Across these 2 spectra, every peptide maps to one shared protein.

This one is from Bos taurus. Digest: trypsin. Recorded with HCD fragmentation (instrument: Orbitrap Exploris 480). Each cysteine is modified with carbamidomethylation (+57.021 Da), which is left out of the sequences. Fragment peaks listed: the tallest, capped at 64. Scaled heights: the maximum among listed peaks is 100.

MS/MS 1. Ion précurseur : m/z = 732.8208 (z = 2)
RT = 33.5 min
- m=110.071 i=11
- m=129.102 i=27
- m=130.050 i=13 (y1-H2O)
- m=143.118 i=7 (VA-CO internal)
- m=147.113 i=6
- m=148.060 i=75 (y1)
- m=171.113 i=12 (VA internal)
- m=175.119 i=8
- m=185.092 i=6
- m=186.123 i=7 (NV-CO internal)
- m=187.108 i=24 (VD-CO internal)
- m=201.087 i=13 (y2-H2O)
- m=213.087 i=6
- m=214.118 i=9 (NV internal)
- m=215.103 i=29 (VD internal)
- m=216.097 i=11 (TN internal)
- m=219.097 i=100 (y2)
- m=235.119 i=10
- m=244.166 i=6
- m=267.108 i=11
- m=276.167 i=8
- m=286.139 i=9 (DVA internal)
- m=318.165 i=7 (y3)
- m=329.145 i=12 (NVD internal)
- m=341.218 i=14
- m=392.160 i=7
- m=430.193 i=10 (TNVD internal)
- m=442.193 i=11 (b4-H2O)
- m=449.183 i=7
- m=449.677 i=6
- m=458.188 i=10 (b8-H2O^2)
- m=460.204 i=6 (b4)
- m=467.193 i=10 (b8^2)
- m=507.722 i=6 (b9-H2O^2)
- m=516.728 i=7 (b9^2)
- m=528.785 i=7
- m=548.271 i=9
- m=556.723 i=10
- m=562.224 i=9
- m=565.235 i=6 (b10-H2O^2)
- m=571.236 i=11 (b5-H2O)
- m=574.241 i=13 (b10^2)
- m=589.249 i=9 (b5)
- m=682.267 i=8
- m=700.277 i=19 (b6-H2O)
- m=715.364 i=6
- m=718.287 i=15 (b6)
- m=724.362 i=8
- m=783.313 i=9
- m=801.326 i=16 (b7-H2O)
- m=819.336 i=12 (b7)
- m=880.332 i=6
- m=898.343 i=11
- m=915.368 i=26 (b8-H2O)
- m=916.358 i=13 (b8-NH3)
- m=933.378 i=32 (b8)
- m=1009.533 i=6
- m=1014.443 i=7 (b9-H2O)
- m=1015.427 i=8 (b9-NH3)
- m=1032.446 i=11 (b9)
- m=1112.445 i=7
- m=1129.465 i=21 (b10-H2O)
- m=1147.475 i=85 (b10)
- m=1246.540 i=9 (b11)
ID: ESKDEETNVDVAE
Probability correct: 0.99

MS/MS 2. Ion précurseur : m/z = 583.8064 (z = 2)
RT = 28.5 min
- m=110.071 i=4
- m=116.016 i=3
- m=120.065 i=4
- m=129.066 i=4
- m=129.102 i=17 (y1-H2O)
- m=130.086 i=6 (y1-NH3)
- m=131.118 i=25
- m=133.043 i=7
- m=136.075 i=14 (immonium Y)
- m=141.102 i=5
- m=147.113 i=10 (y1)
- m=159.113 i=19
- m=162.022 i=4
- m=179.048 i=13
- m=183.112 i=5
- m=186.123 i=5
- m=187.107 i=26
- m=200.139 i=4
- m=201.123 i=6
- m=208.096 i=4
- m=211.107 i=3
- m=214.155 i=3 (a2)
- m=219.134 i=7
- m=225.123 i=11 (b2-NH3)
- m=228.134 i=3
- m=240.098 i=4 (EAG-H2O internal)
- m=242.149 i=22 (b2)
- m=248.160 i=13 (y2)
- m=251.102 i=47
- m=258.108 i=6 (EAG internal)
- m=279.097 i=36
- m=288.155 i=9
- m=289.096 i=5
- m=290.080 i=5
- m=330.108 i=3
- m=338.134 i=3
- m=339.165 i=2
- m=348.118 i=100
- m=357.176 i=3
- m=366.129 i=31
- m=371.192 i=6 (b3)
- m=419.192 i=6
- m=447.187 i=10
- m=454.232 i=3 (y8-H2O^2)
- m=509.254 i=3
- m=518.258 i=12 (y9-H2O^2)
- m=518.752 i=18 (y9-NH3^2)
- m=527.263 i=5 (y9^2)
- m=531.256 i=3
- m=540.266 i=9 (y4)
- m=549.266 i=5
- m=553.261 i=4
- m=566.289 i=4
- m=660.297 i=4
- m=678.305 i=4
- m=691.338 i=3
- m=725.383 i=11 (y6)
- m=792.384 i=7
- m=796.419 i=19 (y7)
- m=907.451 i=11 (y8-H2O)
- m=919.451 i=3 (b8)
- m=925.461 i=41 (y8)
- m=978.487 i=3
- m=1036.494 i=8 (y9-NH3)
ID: LQEAGKYETK
Probability correct: 0.99

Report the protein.
Monocarboxylate transporter 1 (SLC16A1, Q3MHW6).

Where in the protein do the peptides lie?
LQEAGKYETK (214-223), ESKDEETNVDVAE (461-473).

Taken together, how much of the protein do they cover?
The protein has 501 residues and they cover 23 of them (5%).